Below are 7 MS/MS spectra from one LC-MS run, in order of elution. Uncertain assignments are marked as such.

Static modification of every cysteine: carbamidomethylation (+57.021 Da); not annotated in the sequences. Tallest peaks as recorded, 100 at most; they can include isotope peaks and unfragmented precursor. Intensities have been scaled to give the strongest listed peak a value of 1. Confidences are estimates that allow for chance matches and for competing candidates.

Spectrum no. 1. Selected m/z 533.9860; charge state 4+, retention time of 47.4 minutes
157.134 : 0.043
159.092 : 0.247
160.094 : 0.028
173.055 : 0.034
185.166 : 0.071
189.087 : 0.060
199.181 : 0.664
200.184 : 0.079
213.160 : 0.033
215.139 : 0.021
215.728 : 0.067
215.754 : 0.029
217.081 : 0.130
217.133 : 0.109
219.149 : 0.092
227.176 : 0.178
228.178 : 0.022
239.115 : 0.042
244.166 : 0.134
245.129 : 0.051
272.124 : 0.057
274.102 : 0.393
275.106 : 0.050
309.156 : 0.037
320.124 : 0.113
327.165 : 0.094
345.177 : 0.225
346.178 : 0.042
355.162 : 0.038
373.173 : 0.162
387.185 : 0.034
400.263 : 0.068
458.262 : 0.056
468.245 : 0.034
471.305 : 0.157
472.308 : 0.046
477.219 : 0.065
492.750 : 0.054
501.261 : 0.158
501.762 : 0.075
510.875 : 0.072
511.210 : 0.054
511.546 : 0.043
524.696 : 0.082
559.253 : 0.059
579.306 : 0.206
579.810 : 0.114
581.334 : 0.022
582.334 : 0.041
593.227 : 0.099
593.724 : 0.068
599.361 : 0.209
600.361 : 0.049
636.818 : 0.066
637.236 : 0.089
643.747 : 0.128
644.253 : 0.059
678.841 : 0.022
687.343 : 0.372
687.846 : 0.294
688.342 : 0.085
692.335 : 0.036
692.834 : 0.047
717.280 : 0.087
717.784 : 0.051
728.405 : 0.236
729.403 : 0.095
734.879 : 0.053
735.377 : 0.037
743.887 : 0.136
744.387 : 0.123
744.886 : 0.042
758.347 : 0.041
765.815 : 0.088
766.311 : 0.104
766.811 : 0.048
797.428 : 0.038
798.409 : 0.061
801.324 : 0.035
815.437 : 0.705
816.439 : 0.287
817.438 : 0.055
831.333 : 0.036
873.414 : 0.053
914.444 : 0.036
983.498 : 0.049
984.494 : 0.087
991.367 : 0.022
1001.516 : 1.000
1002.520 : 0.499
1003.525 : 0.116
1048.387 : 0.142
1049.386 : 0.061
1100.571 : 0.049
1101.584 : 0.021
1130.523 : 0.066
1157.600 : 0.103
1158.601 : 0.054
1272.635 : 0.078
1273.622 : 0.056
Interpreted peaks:
b2+	173.055
y4++	239.115
b3+	320.124
y4+	477.219
y13+++	510.875
y13+++ M+1	511.210
y13+++ M+2	511.546
y9++	524.696
y10++	593.227
y10++ M+1	593.724
y11++	643.747
y11++ M+1	644.253
y12++	717.280
y12++ M+1	717.784
y13++	765.815
y13++ M+1	766.311
y13++ M+2	766.811
y14++	801.324
y7+	831.333
y8+	991.367
y9+	1048.387
y9+ M+1	1049.386
Suggested sequence: GDFVIAPFTHGCGHCAACR
ID confidence: 0.90
PTMs: only the fixed ones | Backbone bonds with an ion: 11 of 18 | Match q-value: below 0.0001 | Source protein: Zinc-dependent alcohol dehydrogenase family protein (IGS65_009140, A0AAX1K303)
Another precursor seems to contribute: ILTDGVWSEQARPK/3 at m/z 533.96, with b2+ 227.176, y2+ 244.166, y3+ 400.263, y4+ 471.305, y5+ 599.361, y6+ 728.405, y7+ 815.437, y8+ 1001.516, y10+ 1157.600, y11+ 1272.635

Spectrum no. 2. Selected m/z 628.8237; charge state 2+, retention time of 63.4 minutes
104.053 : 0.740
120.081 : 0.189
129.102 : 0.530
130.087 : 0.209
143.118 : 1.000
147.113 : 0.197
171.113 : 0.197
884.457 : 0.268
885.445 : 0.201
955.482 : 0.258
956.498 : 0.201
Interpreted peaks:
immonium M	104.053
y1-H2O+	129.102
y1-NH3+	130.087
a2+	143.118
y1+	147.113
b2+	171.113
y7+	884.457
y8+	955.482
Suggested sequence: GIMATCYVTLK
ID confidence: 0.90
PTMs: only the fixed ones | Backbone bonds with an ion: 4 of 10 | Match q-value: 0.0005 | Source protein: N-acetyl-gamma-glutamyl-phosphate reductase (argC, P59311)

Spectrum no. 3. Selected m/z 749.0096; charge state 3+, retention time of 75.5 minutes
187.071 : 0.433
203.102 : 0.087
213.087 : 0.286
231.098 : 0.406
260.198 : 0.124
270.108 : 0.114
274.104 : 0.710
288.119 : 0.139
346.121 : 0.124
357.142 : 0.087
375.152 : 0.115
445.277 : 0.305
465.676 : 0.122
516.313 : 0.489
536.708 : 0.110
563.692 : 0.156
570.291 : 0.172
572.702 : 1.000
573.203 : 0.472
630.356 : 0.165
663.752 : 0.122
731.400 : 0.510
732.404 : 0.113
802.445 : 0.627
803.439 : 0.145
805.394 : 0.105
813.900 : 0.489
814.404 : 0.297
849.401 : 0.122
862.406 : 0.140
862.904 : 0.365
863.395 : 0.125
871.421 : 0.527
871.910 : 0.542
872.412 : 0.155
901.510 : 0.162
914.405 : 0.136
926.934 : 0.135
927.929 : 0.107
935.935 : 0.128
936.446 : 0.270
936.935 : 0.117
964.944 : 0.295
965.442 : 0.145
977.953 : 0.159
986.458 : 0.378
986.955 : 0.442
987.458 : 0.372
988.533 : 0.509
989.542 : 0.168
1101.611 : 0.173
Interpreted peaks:
b2+	187.071
a3+	288.119
y12-H2O++	813.900
y12-H2O++ M+1	814.404
Suggested sequence: EGEGDICQDCHKWQNLKK
ID confidence: 0.60
Next best: something unlisted, 0.40

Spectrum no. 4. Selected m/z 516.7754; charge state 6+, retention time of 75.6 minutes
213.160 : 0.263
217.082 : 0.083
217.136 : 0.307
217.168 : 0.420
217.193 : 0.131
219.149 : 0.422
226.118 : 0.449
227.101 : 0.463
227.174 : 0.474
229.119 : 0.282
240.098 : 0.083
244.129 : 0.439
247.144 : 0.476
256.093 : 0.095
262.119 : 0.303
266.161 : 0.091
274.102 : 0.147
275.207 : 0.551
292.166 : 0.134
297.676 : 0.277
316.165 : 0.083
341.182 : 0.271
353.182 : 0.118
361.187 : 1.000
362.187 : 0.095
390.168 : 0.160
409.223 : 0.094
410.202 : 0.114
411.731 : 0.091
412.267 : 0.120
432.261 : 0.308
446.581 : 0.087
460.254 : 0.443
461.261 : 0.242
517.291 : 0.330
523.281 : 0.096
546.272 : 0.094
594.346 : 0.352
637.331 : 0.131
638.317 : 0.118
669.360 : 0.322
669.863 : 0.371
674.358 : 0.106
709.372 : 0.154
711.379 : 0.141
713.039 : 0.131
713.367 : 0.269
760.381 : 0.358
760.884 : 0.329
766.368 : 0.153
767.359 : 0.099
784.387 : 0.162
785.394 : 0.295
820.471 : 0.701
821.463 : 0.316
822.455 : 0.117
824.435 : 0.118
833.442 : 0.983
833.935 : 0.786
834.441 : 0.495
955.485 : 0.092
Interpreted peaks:
a2+	219.149
b2+	247.144
internal-GDT-H2O	256.093
internal-GDT	274.102
y2+	275.207
internal-PFA	316.165
internal-DKP	341.182
b3+	361.187
b3+ M+1	362.187
y3+	412.267
a4+	432.261
b4+	460.254
b4+ M+1	461.261
y12++	711.379
y18+++	713.039
y18+++ M+1	713.367
y14-H2O++	824.435
y14++	833.442
Suggested sequence: VFNVLGDTIDLDKPFAEDAERQPIHKK
ID confidence: 0.90
PTMs: none | Backbone bonds with an ion: 8 of 26 | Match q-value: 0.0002 | Source protein: ATP synthase subunit beta (atpD, P95789)

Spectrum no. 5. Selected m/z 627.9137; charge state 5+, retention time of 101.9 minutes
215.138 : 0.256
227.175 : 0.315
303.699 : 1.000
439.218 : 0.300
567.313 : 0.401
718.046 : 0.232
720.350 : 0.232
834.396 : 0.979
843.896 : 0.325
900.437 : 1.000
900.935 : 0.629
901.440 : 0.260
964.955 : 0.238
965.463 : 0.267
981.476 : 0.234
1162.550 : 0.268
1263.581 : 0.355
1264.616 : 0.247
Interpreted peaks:
b2+	227.175
y3+	439.218
y4+	567.313
y13++	843.896
y14++	900.437
y14++ M+1	900.935
y14++ M+2	901.440
y15++	964.955
y15++ M+1	965.463
y8+	1162.550
y9+	1263.581
Suggested sequence: LISDFKLENFELSQAHTFFWDKYEK
ID confidence: 0.90
PTMs: none | Backbone bonds with an ion: 8 of 24 | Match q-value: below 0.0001 | Source protein: Aminopeptidase (pepC, A0AAX1K125)

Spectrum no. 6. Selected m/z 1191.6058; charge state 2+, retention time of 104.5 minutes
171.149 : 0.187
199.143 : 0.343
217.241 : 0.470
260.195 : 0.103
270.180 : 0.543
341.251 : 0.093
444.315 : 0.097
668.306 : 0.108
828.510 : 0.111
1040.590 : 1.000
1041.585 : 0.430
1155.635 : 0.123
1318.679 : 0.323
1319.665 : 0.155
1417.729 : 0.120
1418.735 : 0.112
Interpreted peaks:
a2+	171.149
b2+	199.143
y2+	260.195
b3+	270.180
y4+	444.315
y8+	828.510
y10+	1040.590
y10+ M+1	1041.585
y12+	1318.679
Suggested sequence: VVAVSDSSGYVYDPDGIDVALLK
ID confidence: 0.90
PTMs: none | Backbone bonds with an ion: 7 of 22 | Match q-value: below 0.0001 | Source protein: Glutamate dehydrogenase (gdhA, A0AAX1K488)

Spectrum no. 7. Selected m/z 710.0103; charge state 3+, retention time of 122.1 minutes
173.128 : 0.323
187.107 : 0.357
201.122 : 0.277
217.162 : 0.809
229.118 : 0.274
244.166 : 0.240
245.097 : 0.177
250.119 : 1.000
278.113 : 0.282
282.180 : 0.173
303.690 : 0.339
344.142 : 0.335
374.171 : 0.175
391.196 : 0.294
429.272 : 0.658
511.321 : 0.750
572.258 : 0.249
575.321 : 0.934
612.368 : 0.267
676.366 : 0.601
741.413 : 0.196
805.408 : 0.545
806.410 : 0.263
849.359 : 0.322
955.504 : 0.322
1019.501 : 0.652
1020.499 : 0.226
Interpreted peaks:
y2-NH3+	201.122
internal-LD	229.118
a2+	250.119
b2+	278.113
internal-LDD	344.142
b3-NH3+	374.171
b3+	391.196
y5-CH4SO+	511.321
y5+	575.321
y6-CH4SO+	612.368
y6+	676.366
y7-CH4SO+	741.413
y7+	805.408
y7+ M+1	806.410
b7+	849.359
y9-CH4SO+	955.504
y9+	1019.501
y9+ M+1	1020.499
Suggested sequence: NYLDDLDFIDVETPM(+15.99)LAK
ID confidence: 0.90
PTMs: oxidation on M15 | Backbone bonds with an ion: 7 of 17 | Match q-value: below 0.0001 | Source protein: Aspartate--tRNA ligase 2 (aspS2, Q8DRV9)

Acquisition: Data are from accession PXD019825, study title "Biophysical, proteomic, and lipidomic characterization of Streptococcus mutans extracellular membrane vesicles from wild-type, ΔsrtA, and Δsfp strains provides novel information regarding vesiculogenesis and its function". In terms of species, the sample is from Streptococcus mutans serotype C. Digestion was done with trypsin. Data acquired on Q Exactive HF.